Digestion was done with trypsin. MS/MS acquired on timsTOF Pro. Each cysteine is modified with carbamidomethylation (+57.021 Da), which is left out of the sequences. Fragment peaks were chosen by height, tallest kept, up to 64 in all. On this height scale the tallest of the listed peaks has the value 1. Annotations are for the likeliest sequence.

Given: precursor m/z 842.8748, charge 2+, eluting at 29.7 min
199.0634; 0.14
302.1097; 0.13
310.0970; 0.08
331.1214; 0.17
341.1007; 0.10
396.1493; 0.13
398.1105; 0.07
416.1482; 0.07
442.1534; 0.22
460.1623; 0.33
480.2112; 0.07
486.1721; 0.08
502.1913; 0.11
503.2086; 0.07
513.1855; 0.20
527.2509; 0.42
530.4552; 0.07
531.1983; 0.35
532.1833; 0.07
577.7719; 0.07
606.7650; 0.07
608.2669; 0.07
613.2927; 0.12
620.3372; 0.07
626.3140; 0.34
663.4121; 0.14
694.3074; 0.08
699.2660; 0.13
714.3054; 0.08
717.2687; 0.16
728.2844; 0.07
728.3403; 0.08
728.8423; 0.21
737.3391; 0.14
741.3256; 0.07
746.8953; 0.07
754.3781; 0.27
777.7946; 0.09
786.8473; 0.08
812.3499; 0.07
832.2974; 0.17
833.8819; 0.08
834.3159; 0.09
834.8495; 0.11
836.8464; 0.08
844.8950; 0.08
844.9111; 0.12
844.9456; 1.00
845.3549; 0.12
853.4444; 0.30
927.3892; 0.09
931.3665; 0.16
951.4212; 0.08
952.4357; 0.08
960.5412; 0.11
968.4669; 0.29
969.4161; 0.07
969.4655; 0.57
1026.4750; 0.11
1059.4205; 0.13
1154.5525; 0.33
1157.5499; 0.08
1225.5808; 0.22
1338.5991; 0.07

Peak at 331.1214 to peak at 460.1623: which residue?
Gap: 129.0409 | Match: glutamate (E) | Residue mass: 129.0426

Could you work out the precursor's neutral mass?
The calculation (m/z − 1.00728) × 2 returns 1683.735 Da.

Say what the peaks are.
527.2509: y4
626.3140: y5
754.3781: y6
853.4444: y7
968.4669: y8
1154.5525: y9
577.7719: y9^2
1225.5808: y10
613.2927: y10^2
728.3403: y12^2
331.1214: b4
460.1623: b5
531.1983: b6
717.2687: b7
832.2974: b8
931.3665: b9
1059.4205: b10
737.3391: y6-17
442.1534: b5-18
513.1855: b6-18
699.2660: b7-18
302.1097: internal WD
480.2112: internal QVHD

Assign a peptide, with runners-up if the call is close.
GGDTEAWDVQVHDQK (prob. 0.99)